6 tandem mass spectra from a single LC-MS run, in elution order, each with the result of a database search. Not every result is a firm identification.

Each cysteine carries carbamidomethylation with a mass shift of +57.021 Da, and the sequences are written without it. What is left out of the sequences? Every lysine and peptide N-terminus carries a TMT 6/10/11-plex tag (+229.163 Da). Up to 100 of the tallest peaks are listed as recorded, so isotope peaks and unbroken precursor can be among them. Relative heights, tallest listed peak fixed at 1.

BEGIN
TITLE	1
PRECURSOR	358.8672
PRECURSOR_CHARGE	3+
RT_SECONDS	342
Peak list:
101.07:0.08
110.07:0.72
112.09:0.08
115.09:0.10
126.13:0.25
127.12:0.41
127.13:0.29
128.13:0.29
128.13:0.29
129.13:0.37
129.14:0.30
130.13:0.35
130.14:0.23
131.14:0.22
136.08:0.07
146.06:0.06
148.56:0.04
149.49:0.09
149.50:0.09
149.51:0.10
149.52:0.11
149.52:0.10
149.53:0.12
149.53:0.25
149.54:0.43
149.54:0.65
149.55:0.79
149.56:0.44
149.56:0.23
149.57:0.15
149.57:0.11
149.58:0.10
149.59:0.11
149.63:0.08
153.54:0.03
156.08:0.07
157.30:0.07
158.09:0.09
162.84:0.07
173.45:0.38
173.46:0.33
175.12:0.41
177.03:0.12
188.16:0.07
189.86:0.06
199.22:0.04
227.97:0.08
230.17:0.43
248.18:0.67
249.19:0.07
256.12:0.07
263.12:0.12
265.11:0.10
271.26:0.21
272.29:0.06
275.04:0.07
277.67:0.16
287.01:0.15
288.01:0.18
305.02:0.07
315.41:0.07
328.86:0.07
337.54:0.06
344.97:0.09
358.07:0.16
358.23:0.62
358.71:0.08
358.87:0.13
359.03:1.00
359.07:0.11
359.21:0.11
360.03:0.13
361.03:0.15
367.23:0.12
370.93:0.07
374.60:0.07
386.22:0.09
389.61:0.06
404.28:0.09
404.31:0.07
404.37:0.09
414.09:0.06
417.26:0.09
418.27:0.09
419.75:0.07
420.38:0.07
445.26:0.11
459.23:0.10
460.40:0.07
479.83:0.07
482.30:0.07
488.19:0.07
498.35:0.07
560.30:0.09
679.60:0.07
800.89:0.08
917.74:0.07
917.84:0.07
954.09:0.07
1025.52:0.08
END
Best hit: unidentified

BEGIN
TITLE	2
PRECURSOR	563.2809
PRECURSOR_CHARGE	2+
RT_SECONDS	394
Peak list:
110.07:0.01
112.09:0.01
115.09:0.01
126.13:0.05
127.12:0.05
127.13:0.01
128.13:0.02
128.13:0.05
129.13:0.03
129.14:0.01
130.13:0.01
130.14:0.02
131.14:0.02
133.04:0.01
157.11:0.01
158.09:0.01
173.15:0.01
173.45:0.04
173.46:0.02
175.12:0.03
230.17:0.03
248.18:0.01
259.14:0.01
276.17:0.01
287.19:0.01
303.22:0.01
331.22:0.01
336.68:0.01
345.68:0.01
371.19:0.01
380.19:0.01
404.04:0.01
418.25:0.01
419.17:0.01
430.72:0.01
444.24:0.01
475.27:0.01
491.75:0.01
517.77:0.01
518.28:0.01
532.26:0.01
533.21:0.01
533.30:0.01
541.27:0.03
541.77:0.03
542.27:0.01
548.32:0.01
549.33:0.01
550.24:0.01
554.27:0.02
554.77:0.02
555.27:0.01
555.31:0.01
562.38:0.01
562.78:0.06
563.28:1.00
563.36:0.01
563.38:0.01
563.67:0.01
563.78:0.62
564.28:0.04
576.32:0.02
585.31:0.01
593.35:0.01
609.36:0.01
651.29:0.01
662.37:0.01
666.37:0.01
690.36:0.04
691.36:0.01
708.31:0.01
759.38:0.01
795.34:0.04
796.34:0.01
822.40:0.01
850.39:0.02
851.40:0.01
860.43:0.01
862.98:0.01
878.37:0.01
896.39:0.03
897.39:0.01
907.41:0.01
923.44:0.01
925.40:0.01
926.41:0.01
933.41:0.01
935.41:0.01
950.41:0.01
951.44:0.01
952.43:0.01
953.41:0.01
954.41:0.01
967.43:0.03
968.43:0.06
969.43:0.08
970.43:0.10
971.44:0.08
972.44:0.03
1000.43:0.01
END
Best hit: TSCSTGQR, 40%
Marked peaks: immonium R-NH3 112.09, reporter ion 126.13, reporter ion 127.12, reporter ion 127.13, reporter ion 128.13, reporter ion 128.13, reporter ion 129.13, reporter ion 129.14, reporter ion 130.13, reporter ion 130.14, reporter ion 131.14, immonium C(cam) 133.04, y1-H2O+ 157.11, y1-NH3+ 158.09, y1+ 175.12, cleaved tag 230.17, a1+ 303.22, b1+ 331.22, b2+ 418.25, parent-H2O++ 554.27, parent-NH3++ 554.77, parent-NH3++ 13C 555.27, parent++ 563.28, y6+ 708.31, y7+ 795.34, y7+ 13C 796.34, a7+ 923.44, b7+ 951.44

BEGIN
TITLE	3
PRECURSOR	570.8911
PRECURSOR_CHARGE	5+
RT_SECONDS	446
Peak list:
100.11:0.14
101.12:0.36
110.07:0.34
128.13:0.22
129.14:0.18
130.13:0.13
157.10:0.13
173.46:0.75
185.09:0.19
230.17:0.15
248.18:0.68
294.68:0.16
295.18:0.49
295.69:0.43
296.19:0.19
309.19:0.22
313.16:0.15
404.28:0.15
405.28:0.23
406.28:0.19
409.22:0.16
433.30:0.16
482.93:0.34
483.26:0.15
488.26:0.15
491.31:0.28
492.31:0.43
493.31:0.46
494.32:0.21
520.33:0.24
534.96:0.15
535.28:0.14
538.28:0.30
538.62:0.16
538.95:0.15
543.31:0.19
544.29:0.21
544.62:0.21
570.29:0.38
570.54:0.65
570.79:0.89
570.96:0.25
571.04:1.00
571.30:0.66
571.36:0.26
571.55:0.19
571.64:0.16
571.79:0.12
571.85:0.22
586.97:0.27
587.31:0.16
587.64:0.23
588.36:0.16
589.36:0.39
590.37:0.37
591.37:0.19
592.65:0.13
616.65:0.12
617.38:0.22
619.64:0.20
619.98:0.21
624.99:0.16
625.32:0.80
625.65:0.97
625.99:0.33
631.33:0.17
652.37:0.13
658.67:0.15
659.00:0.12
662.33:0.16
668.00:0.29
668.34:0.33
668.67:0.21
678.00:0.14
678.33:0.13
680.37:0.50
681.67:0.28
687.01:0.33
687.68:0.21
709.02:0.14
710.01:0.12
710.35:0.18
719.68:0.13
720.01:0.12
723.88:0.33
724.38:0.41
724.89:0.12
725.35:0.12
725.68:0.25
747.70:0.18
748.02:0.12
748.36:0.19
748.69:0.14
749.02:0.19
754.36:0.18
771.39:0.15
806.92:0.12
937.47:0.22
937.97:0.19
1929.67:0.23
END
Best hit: not identified

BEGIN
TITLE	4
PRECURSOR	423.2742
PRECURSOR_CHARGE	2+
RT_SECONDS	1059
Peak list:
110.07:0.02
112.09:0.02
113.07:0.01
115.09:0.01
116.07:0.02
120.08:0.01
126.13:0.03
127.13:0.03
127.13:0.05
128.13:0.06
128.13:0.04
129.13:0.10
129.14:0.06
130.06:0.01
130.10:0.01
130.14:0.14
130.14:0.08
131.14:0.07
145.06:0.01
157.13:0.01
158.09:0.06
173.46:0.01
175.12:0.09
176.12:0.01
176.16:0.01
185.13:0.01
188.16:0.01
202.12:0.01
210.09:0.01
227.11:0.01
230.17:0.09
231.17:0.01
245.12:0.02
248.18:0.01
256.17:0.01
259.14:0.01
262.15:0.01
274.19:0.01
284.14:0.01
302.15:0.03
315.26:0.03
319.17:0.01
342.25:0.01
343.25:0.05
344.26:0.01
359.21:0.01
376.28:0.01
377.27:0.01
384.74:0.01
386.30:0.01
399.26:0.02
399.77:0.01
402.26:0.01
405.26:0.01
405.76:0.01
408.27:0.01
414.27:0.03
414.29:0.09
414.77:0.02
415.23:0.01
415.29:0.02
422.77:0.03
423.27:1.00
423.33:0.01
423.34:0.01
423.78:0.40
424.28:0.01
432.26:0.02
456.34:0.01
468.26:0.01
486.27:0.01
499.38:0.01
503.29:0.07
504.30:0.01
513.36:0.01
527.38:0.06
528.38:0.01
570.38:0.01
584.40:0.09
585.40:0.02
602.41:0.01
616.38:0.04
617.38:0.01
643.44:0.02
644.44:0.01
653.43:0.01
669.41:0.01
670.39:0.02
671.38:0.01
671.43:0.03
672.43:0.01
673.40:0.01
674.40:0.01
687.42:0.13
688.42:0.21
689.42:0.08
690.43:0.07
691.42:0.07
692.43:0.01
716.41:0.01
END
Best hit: no confident match

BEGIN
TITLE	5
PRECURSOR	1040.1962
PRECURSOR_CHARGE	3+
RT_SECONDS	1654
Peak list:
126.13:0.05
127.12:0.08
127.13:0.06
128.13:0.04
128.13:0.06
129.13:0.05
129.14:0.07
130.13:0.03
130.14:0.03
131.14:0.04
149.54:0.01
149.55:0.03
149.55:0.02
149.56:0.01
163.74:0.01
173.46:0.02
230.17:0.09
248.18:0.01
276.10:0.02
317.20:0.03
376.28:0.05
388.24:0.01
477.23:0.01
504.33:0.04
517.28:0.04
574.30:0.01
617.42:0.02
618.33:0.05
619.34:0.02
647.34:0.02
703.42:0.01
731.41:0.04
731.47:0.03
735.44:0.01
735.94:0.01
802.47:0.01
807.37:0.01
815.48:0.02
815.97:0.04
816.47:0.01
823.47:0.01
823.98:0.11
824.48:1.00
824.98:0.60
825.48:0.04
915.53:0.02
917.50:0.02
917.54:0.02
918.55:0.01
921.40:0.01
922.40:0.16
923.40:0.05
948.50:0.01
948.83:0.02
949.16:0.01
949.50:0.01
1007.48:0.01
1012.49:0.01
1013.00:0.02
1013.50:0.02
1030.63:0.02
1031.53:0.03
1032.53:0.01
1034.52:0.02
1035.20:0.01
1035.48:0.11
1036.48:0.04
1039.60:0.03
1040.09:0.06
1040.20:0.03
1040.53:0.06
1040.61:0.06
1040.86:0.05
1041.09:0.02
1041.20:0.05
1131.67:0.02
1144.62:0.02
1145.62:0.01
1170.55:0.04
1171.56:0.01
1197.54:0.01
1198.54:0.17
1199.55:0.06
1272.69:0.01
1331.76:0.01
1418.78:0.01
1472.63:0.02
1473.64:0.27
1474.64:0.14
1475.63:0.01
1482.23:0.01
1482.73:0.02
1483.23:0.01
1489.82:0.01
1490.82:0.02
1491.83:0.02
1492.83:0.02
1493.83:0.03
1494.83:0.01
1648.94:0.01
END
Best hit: unknown

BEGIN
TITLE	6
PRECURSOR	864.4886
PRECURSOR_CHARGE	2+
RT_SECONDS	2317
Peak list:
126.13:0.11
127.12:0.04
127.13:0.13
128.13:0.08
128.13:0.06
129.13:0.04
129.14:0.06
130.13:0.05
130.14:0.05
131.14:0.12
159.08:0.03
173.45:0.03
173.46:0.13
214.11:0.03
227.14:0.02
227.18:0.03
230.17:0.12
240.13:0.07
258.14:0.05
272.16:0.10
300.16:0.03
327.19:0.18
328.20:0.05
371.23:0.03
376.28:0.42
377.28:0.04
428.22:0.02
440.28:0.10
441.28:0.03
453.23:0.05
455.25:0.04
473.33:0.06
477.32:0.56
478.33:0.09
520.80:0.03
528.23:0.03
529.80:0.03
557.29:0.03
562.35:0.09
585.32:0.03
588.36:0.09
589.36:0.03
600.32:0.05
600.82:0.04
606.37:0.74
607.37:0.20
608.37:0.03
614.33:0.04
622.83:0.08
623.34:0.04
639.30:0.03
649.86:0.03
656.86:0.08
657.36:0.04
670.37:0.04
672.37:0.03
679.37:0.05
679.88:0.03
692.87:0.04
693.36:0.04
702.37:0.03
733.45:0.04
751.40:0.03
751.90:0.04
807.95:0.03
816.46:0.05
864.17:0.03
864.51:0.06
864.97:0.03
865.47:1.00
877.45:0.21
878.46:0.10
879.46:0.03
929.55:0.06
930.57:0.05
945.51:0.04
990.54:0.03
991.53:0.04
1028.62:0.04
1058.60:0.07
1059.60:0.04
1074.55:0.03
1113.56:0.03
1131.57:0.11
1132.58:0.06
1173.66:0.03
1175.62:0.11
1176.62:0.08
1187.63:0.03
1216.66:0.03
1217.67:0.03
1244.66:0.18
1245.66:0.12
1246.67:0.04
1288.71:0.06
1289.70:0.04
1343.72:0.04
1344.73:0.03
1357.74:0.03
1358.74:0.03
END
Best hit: not identified

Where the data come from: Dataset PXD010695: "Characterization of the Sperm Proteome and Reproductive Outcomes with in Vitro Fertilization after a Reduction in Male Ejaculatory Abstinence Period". The sample comes from Homo sapiens. Sample conditions: material: sperm from semen; clinical group: normal. The proteins underwent trypsin digestion. How were the spectra acquired? On Orbitrap Fusion, using HCD.